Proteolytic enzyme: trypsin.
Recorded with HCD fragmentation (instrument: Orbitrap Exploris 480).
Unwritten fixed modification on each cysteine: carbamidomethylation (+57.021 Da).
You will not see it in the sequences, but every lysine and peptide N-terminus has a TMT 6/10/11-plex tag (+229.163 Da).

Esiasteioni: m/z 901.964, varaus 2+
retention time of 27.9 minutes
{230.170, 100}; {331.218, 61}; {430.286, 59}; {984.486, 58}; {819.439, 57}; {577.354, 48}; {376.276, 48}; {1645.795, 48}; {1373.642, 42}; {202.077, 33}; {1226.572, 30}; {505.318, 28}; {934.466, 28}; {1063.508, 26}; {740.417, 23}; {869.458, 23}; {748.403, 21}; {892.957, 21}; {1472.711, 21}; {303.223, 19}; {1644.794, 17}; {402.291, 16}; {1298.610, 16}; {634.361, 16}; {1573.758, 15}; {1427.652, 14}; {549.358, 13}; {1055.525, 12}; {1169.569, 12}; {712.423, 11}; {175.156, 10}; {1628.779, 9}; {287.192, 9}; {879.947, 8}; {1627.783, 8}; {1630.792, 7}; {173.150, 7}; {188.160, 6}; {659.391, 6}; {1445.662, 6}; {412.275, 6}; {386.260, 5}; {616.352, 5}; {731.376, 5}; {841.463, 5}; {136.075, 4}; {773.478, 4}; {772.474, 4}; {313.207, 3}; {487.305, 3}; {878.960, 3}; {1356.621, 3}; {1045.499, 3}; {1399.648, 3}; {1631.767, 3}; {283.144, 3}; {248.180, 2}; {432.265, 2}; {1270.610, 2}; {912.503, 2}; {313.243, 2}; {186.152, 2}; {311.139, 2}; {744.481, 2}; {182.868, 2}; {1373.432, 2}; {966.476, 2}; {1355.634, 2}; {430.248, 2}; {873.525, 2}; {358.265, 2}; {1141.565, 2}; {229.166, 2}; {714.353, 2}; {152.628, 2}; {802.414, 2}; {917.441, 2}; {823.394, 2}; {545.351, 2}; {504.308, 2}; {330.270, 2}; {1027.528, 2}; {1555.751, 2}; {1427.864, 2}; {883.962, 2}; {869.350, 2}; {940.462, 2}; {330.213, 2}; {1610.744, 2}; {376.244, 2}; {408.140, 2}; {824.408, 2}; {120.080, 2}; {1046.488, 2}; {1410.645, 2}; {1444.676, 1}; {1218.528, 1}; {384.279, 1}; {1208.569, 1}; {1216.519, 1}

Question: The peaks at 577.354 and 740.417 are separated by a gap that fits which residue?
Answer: They sit 163.063 apart, and that matches tyrosine (Y) (residue mass 163.063).

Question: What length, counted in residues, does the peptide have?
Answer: A total of 11 residues.

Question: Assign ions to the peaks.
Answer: {"376.276": "y1+", "505.318": "y2+", "634.361": "y3+", "748.403": "y4+", "819.439": "y5+", "934.466": "y6+", "1063.508": "y7+", "1226.572": "y8+", "1373.642": "y9+", "1472.711": "y10+", "331.218": "b1+", "430.286": "b2+", "577.354": "b3+", "740.417": "b4+", "869.458": "b5+", "984.486": "b6+", "1055.525": "b7+", "1169.569": "b8+", "1298.610": "b9+", "1427.652": "b10+", "358.265": "y1-H2O+", "487.305": "y2-H2O+", "616.352": "y3-H2O+", "731.376": "y4-NH3+", "802.414": "y5-NH3+", "917.441": "y6-NH3+", "1045.499": "y7-H2O+", "1046.488": "y7-NH3+", "1208.569": "y8-H2O+", "1355.634": "y9-H2O+", "1356.621": "y9-NH3+", "412.275": "b2-H2O+", "966.476": "b6-H2O+", "303.223": "a1+", "402.291": "a2+", "549.358": "a3+", "712.423": "a4+", "841.463": "a5+", "1027.528": "a7+", "1141.565": "a8+", "1270.610": "a9+", "1399.648": "a10+", "892.957": "prec-H2O++", "283.144": "int. FY-CO", "311.139": "int. FY", "408.140": "int. YED", "120.080": "immonium F", "136.075": "immonium Y", "230.170": "cleaved tag"}

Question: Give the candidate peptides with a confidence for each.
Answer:
1. TVFYEDANEEK	almost certain, 99%

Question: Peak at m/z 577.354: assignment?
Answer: The ion at m/z 577.354 is b3+, corresponding to the first 3 residues (TVF), charge 1+.

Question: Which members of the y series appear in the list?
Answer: y1, y2, y3, y4, y5, y6, y7, y8, y9 and y10.

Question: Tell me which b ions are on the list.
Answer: b1, b2, b3, b4, b5, b6, b7, b8, b9 and b10.

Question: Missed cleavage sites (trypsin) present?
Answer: The peptide contains none.